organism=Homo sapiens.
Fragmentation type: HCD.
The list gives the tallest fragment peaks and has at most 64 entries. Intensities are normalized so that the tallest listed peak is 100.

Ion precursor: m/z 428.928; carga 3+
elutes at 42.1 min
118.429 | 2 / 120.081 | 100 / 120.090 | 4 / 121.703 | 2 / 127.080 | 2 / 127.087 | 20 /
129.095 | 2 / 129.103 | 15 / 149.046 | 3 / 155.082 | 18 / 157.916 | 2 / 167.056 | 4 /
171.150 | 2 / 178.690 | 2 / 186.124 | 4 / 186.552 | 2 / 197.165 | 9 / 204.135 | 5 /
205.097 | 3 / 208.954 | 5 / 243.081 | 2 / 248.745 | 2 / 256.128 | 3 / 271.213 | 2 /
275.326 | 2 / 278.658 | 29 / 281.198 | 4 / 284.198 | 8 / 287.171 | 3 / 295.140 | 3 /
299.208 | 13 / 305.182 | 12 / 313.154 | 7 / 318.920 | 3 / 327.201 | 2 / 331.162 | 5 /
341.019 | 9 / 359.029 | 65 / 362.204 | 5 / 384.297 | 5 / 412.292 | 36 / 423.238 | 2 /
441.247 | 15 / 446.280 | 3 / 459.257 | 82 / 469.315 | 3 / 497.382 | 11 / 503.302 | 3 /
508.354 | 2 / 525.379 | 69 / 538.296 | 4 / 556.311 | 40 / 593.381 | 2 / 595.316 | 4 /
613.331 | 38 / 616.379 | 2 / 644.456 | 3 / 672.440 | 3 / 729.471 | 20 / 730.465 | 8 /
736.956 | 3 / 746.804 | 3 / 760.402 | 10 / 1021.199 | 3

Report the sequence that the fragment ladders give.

Charge 3+ and m/z 428.928 put the neutral mass of the precursor at 1283.762 Da.

y ions read from the C-terminal end; the starting point is water plus a proton (19.018):
y2 204.135: +185.117 = possibly G + K
y3 305.182: +101.047 = T
y4 362.204: +57.022 = G
y5 459.257: +97.053 = P
y6 556.311: +97.054 = P
y7 613.331: +57.020 = G
y8 760.402: +147.071 = F
Intact peptide (MH+) less the final y ion: 524.37 = an unassigned stretch

Stepping through the b ions from the N-terminus, beginning from a proton (1.007):
b2 186.124: +185.117 = possibly G + K
b3 299.208: +113.084 = L/I
b4 412.292: +113.084 = L/I
b5 525.379: +113.087 = L/I
b6 672.440: +147.061 = F
b7 729.471: +57.031 = G

Putting the steps together: <gap 185.117>LLLFGPPGT<gap 185.117>. This is not a full sequence. Leu and Ile weigh the same, so both are written L.

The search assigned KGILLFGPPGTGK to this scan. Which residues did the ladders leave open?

- KG: calculated 185.116, observed 185.117
- GK: calculated 185.116, observed 185.117
Calculated mass 1283.760 Da; observed 1283.762 Da.

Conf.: very high
Peak identities:
- imm F, 120.081
- internal GP-CO, 127.087
- y1-H2O, 129.103
- internal GP, 155.082
- b2, 186.124
- y2, 204.135
- internal FG, 205.097
- internal PGT, 256.128
- a3, 271.213
- y6++, 278.658
- b3-H2O, 281.198
- internal GIL, 284.198
- y3-H2O, 287.171
- b3, 299.208
- y3, 305.182
- internal PGTG, 313.154
- y4, 362.204
- a4, 384.297
- b4, 412.292
- y5-H2O, 441.247
- y5, 459.257
- a5, 497.382
- b5-NH3, 508.354
- b5, 525.379
- y6-H2O, 538.296
- y6, 556.311
- y7-H2O, 595.316
- y7, 613.331
- b6, 672.440
- b7, 729.471
- y8, 760.402